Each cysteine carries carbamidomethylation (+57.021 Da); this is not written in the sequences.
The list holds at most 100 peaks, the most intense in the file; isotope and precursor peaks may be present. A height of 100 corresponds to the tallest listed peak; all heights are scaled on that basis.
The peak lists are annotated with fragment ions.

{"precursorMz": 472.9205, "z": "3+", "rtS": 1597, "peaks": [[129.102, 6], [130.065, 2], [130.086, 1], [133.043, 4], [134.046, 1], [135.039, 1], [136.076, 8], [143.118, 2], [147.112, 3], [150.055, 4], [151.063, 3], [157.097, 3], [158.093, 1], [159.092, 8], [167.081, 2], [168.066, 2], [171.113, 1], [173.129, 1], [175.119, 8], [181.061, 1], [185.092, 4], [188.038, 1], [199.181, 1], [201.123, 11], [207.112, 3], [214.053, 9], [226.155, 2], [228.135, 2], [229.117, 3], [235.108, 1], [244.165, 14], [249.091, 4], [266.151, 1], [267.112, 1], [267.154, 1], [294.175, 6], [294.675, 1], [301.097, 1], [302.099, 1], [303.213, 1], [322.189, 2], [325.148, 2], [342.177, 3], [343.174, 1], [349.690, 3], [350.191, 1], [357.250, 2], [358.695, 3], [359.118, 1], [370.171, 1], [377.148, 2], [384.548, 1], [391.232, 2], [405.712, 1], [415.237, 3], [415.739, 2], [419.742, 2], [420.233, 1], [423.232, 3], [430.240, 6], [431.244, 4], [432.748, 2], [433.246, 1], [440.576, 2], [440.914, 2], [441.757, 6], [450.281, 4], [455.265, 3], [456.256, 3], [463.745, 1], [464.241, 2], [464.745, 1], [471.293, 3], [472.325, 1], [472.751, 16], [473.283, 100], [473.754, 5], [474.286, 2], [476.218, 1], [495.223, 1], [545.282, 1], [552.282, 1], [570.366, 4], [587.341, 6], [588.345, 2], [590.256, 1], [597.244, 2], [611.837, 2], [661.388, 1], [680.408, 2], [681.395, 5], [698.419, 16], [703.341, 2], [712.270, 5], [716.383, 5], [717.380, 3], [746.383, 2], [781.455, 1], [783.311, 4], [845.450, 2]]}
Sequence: not identified

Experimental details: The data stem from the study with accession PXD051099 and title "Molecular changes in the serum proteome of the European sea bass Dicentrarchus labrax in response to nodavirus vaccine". Sample species: Dicentrarchus labrax. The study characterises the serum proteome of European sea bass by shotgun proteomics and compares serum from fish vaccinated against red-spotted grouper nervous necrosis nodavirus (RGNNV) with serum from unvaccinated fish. Recorded for this sample: material: blood serum. Cleaved with trypsin. The instrument used was Orbitrap Exploris 480.